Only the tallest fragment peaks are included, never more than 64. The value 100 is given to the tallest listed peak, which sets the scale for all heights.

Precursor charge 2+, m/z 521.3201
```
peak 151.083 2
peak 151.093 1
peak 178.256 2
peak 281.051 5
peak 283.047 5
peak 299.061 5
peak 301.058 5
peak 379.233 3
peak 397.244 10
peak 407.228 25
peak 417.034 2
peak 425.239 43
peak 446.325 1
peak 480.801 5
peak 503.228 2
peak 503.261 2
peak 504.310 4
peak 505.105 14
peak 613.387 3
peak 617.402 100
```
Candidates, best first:
  [Gln->pyro-Glu]-QISIPFLLK: about even
Observed mass: 1040.626 Da
Labelled peaks:
617.402	y5
425.239	b4
407.228	b4-H2O
397.244	a4

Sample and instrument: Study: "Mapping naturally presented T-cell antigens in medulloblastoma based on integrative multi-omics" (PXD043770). Species: Homo sapiens. The sample: material: brain tumor tissue; clinical group: medulloblastoma; extract: HLA class I immunoprecipitation (W6/32). Enzyme: none (no digestion step). Instrument: Orbitrap Fusion Lumos, CID.